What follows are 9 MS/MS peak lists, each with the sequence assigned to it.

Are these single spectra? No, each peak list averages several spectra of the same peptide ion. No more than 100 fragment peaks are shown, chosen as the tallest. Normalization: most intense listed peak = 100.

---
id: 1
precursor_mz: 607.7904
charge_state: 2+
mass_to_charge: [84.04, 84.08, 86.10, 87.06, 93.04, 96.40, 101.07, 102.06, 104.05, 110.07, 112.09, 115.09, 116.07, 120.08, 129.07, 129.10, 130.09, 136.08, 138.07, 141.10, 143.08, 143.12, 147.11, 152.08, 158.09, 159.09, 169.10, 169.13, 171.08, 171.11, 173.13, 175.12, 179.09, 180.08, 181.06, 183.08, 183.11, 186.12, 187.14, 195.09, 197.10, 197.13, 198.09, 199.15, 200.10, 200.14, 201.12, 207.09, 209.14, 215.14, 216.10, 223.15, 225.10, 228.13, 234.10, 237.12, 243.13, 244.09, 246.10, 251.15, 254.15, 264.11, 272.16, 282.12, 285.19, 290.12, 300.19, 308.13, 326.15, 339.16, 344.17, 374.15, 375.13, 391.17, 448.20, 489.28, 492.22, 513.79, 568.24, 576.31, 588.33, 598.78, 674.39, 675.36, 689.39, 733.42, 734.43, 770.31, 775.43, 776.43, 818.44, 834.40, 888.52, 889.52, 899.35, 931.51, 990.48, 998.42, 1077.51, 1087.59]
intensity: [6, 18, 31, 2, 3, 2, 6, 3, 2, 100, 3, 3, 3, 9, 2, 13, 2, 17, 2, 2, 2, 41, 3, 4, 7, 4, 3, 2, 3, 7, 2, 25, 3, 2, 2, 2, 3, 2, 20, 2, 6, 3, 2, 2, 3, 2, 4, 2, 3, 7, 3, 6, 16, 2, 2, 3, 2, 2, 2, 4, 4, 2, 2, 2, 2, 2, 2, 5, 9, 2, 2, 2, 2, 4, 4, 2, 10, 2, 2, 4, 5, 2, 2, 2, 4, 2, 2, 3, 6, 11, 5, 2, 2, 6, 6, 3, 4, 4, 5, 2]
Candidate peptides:
1) HSGVMDQVWR (99%)
Elemental formula: C52H79N17O15S
Backbone bonds with an ion: 6 of 9
Stretches of unproven order: M5-D6, Q7-W9
Fragment assignments: Imm-Q-NH3 (84.04); Imm-Q (101.07); Imm-M (104.05); Imm-H (110.07); Imm-R-NH3 (112.09); y1-NH3 (158.09); Imm-W (159.09); y1 (175.12); a2 (197.10); b2-H2O (207.09); b2 (225.10); b3-H2O (264.11); b3 (282.12); y2-NH3 (344.17); int MDQ (375.13); y4 (588.33); precursor-H2O^2 (598.78); y6 (834.40); y8 (990.48); y9 (1077.51)

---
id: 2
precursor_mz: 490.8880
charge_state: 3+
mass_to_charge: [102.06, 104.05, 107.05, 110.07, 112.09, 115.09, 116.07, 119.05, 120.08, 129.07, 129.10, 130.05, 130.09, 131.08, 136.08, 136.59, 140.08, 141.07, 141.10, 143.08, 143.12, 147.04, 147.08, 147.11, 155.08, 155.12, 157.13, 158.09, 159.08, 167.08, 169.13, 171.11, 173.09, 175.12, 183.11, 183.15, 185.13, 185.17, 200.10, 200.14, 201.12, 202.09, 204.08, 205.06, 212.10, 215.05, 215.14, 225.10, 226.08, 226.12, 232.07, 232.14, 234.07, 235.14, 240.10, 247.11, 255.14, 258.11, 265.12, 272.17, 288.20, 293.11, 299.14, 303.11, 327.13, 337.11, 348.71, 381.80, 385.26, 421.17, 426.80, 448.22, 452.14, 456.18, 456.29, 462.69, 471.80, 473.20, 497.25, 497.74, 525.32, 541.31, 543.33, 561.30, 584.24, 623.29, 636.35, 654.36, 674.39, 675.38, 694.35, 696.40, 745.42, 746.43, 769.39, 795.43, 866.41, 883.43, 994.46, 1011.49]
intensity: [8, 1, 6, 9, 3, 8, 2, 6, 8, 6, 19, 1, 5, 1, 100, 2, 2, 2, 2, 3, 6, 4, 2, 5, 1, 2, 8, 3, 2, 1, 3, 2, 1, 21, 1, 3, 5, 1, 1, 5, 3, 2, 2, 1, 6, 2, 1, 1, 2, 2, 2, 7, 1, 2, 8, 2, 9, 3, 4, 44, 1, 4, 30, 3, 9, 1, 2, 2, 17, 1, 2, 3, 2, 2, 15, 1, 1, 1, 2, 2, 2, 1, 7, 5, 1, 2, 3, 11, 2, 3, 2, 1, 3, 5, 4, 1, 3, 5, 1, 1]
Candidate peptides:
1) YYEQNDDSALPR (99%)
Elemental formula: C63H91N17O24
Backbone bonds with an ion: 7 of 11
Stretches of unproven order: E3-Q4, N5-D7
Fragment assignments: Imm-E (102.06); Imm-R-NH3 (112.09); int SA-CO (131.08); Imm-Y (136.08); y2^2 (136.59); int SA-H2O (141.07); int AL-CO (157.13); y1-NH3 (158.09); int SA (159.08); y1 (175.12); int AL (185.13); int EQ-H2O (240.10); y2-NH3 (255.14); int EQ (258.11); int YE-CO (265.12); y2 (272.17); int YE (293.11); a2 (299.14); b2 (327.13); y3 (385.26); int YEQ (421.17); y4 (456.29); y5-H2O (525.32); y5 (543.33); b4 (584.24)

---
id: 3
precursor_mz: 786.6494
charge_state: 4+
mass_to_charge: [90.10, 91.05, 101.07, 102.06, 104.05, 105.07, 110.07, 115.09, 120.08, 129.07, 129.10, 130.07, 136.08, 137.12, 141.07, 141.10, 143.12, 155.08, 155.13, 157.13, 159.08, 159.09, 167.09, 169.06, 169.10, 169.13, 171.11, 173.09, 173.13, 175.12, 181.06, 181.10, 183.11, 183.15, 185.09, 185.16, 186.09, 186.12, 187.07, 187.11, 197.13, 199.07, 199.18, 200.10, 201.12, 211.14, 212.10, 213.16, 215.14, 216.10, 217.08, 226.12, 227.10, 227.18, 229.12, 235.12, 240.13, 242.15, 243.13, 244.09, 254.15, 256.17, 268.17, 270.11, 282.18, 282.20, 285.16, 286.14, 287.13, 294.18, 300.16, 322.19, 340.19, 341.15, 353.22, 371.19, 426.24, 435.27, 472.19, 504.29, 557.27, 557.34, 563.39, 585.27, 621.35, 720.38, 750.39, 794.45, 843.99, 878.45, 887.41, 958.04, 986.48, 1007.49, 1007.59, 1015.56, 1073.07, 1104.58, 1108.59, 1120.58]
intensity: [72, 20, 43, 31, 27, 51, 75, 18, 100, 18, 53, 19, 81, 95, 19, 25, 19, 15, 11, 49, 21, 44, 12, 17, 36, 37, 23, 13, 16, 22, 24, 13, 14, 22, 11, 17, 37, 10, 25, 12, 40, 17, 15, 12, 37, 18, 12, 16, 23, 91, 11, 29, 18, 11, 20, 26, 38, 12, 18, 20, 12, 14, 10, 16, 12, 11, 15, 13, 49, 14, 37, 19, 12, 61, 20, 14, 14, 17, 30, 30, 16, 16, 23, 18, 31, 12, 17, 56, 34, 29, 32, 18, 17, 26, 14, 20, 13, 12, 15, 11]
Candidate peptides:
1) MPQDLPPVLAEPHAGWVNALEQEWLHR[Label:13C(6)15N(4)] (90%)
Elemental formula: C137[13C]6H213N35[15N]4O39S
Backbone bonds with an ion: 9 of 26
Stretches of unproven order: M1-D4, P6-V8, L9-A19, E21-Q22, H26-R27
Fragment assignments: Imm-Q (101.07); Imm-E (102.06); Imm-M (104.05); Imm-H (110.07); Imm-W (159.09); y2 (322.19); y3 (435.27); b4 (472.19); a5 (557.27); b5 (585.27); y4 (621.35); y5 (750.39); b8 (878.45); y7 (1007.49); y8 (1120.58)

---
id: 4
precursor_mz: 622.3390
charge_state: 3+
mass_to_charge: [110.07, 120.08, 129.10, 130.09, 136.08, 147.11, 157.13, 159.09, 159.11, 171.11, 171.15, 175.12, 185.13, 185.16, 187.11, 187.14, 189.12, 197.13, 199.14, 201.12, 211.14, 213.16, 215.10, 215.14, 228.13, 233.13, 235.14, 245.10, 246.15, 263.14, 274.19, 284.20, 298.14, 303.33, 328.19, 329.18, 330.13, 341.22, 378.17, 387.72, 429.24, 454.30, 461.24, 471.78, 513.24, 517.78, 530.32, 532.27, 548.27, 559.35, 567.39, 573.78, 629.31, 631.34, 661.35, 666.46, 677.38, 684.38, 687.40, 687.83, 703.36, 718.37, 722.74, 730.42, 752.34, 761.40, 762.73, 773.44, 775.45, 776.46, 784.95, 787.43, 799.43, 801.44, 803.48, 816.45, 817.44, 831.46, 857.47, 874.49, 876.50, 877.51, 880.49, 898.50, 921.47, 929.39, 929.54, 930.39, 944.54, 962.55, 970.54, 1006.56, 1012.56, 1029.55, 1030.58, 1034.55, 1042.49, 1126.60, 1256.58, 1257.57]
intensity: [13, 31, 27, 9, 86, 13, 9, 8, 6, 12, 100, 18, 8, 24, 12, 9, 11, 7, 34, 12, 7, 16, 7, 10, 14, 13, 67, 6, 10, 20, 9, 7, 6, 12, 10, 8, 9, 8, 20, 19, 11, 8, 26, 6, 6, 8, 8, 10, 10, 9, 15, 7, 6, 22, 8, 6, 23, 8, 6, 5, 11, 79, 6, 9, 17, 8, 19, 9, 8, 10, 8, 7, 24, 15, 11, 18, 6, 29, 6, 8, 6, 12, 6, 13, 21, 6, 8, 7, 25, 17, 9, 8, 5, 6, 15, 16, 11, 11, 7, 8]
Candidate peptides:
1) LRI[Oxidation]MFPM[Oxidation]IISVEEVR (99%)
Elemental formula: C83H141N21O23S2
Backbone bonds with an ion: 9 of 14
Stretches of unproven order: L1-F5
Fragment assignments: Imm-F (120.08); y1 (175.12); y2 (274.19); b6^2 (387.72); int ISVE (429.24); b7^2 (461.24); b8^2 (517.78); y4 (532.27); y5 (631.34); b5 (677.38); y6 (718.37); y7 (831.46); b7-CH4SO (857.47); b7 (921.47); y8 (944.54); b8-CH4SO (970.54); a8 (1006.56); b8 (1034.55)

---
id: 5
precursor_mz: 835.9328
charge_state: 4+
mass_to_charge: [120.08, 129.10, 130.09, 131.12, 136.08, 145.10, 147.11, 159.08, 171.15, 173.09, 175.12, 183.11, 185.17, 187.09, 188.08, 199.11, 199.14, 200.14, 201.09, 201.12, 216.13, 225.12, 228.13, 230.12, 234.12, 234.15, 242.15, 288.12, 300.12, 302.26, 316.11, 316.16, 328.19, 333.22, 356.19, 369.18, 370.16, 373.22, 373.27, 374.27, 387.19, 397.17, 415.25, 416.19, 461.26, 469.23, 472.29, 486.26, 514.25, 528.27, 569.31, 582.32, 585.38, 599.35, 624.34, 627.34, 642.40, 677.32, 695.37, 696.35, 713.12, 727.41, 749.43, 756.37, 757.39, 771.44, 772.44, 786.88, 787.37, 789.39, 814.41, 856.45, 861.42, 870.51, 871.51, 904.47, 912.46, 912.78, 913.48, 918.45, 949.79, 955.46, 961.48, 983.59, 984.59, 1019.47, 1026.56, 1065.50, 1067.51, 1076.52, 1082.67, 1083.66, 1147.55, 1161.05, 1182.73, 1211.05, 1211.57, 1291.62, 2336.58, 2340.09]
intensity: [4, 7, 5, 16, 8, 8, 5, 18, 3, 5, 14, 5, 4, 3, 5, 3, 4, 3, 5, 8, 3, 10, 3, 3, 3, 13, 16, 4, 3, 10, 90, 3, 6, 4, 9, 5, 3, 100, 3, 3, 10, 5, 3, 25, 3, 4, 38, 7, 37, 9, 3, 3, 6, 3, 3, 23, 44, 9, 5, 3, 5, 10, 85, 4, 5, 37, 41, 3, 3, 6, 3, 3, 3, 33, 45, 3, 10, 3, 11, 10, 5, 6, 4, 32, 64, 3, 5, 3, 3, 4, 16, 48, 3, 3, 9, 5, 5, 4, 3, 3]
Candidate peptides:
1) DVLM[Oxidation]EEIVANYHANTKDAEVVLVEGLVPTR (90%)
Elemental formula: C146H238N38O49S
Backbone bonds with an ion: 10 of 29
Stretches of unproven order: D1-L3, M4-V20, P28-T29
Fragment assignments: Imm-Y (136.08); y1 (175.12); y4-NH3^2 (228.13); int DAE (316.11); b3 (328.19); y3-NH3 (356.19); y3 (373.22); y4 (472.29); y5 (585.38); y6 (642.40); y7 (771.44); y8 (870.51); y9 (983.59); y10 (1082.67); b21-H2O (2340.09)

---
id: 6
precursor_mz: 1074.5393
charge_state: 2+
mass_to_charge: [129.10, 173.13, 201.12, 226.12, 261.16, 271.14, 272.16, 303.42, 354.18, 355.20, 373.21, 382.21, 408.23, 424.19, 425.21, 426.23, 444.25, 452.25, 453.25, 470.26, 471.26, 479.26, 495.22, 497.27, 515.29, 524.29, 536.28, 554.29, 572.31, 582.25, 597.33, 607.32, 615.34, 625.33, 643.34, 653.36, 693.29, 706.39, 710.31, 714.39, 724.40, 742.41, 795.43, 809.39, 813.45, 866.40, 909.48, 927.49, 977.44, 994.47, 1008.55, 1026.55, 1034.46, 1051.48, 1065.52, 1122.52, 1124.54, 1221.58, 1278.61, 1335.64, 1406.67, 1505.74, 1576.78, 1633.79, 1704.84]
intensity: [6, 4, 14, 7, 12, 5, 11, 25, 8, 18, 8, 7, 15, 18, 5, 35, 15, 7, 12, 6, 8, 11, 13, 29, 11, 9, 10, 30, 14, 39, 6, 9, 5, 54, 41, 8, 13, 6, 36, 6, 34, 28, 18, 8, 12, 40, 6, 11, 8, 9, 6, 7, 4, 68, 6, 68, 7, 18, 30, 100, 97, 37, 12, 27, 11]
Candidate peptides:
1) SLATAAGAVAGGVAGQGVQSAM[Dioxidation]NK (99%)
Elemental formula: C87H150N28O33S
Backbone bonds with an ion: 21 of 23
Stretches of unproven order: S1-L2, N23-K24
Fragment assignments: y1-H2O (129.10); a2 (173.13); b2 (201.12); y2 (261.16); int AAGA (271.14); b3 (272.16); b4-H2O (355.20); b4 (373.21); y3 (424.19); b5-H2O (426.23); b5 (444.25); y4 (495.22); b6-H2O (497.27); b6 (515.29); b7-H2O (554.29); b7 (572.31); y5 (582.25); a8 (615.34); b8-H2O (625.33); b8 (643.34); y6-NH3 (693.29); y6 (710.31); b9-H2O (724.40); b9 (742.41); b10-H2O (795.43); y7 (809.39); b10 (813.45); y8 (866.40); b12-H2O (909.48); b12 (927.49); y9-NH3 (977.44); y9 (994.47); b13-H2O (1008.55); b13 (1026.55); y10-NH3 (1034.46); y10 (1051.48); precursor-H2O^2 (1065.52); y11 (1122.52); y12 (1221.58); y13 (1278.61); y14 (1335.64); y15 (1406.67); y16 (1505.74); y17 (1576.78); y18 (1633.79); y19 (1704.84)

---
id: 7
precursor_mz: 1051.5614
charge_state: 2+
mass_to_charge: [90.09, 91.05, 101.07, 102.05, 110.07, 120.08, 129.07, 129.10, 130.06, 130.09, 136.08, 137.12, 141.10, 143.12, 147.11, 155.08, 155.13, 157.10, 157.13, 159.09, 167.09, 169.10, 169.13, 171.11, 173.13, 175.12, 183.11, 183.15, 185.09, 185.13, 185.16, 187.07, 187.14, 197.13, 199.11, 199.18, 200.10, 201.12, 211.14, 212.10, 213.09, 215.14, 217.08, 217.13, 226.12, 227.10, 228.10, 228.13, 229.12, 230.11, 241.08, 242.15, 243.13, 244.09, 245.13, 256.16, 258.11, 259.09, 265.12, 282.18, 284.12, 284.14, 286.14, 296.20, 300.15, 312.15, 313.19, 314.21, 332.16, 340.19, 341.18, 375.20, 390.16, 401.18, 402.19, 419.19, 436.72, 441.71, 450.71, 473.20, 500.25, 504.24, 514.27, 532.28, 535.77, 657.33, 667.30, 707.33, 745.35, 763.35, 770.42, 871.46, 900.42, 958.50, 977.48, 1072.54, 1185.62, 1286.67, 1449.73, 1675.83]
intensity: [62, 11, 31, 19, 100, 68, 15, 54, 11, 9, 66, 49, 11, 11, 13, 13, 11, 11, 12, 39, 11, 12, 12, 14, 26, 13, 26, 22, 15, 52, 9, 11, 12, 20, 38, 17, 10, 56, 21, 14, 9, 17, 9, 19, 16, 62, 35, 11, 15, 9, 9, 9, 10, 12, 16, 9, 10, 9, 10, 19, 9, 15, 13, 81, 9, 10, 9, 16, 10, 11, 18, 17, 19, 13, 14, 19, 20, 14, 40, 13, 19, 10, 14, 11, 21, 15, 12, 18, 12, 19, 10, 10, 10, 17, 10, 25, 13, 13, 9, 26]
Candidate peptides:
1) LSIIPEYTLNSTLSWQAR[Label:13C(6)15N(4)] (99%)
Elemental formula: C89[13C]6H150N20[15N]4O29
Backbone bonds with an ion: 13 of 17
Stretches of unproven order: L1-S2, P5-E6, S14-Q16
Fragment assignments: Imm-Q (101.07); Imm-E (102.05); Imm-Y (136.08); Imm-W (159.09); a2 (173.13); b2-H2O (183.11); y1 (185.13); b2 (201.12); y2 (256.16); b3-H2O (296.20); b3 (314.21); int IPE (340.19); int PEY (390.16); y5 (657.33); y6 (770.42); y7 (871.46); y8 (958.50); y9 (1072.54); y10 (1185.62); y11 (1286.67); y12 (1449.73); y14 (1675.83)

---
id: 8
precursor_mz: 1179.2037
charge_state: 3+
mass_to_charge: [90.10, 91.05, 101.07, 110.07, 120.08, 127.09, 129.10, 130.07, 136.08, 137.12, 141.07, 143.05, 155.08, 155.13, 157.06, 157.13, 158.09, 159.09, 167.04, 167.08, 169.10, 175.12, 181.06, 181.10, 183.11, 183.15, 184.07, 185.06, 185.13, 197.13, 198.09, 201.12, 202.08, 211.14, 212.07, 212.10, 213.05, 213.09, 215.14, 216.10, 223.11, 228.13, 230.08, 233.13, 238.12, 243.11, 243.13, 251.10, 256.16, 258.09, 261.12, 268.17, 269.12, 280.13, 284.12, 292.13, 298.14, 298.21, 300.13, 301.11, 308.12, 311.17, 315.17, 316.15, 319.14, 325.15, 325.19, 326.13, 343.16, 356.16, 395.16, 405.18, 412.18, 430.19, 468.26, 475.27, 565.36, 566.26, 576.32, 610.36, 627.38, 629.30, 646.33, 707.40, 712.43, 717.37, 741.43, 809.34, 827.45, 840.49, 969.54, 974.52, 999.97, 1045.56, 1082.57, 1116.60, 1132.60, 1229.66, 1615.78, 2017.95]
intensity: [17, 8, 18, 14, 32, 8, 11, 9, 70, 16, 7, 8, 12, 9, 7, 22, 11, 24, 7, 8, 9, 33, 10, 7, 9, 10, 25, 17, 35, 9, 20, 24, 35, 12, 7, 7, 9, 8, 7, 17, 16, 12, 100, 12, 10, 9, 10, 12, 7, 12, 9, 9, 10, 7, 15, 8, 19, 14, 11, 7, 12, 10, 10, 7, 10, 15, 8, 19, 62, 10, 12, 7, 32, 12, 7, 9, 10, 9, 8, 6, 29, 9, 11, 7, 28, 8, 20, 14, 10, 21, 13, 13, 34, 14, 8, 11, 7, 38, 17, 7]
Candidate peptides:
1) NDLSYAGNFLNMMFST[GG]PC[Carbamidomethyl]EPYEVNPILER (90%)
Elemental formula: C155H231N39O50S3
Backbone bonds with an ion: 11 of 28
Stretches of unproven order: N1-D2, Y5-T16, P17-E19, P25-E28
Fragment assignments: Imm-F (120.08); Imm-Y (136.08); y1-NH3 (158.09); y1 (175.12); a2 (202.08); b2-H2O (212.07); b2-NH3 (213.05); b2 (230.08); int AGN (243.11); int YAG (292.13); int DLS-H2O (298.14); int VNP (311.17); a3 (315.17); int DLS (316.15); int GNF (319.14); b3-H2O (325.15); int NPI (325.19); b3-NH3 (326.13); b3 (343.16); b4-H2O (412.18); b4 (430.19); y5-NH3 (610.36); y5 (627.38); y6 (741.43); y7 (840.49); y8 (969.54); y9 (1132.60); y10 (1229.66); y13 (1615.78)

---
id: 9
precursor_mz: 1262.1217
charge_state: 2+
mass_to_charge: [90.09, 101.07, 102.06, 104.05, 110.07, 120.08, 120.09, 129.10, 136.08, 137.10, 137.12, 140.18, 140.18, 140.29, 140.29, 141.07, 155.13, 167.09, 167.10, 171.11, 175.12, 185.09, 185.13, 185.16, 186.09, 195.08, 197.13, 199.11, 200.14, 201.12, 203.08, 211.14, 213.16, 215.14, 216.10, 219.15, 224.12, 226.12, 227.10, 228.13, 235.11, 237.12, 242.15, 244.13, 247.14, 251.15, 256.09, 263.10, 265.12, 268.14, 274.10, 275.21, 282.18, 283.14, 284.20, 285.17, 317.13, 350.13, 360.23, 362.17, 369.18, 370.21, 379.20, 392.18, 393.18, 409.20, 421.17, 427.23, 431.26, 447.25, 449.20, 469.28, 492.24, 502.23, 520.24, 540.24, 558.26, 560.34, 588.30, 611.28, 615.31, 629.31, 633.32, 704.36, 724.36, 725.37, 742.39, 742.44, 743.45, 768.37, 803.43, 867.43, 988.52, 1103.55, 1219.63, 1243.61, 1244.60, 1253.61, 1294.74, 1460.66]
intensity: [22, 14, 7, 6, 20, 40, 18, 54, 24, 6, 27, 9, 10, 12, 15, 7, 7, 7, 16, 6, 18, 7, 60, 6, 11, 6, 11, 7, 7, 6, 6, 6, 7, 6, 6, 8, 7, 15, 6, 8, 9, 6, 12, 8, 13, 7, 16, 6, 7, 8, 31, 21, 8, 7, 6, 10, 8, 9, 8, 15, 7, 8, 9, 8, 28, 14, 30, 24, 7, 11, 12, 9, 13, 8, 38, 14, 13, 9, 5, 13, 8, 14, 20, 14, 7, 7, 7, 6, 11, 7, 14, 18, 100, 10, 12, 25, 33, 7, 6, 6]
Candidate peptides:
1) QRPAPTTDAETYEFINELGDKK (90%)
Elemental formula: C110H171N29O39
Backbone bonds with an ion: 7 of 21
Stretches of unproven order: Q1-R2, P3-D8, A9-E13, F14-I15, N16-E17, G19-D20
Fragment assignments: a1 (101.07); Imm-E (102.06); Imm-F (120.08); y1-H2O (129.10); Imm-Y (136.08); b2-NH3 (268.14); y2 (275.21); b2 (285.17); y4 (447.25); y5 (560.34); y7 (803.43); b8 (867.43); precursor-NH3^2 (1253.61); b13 (1460.66)

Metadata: The material is from Escherichia coli. The technique used to fragment the peptides was HCD.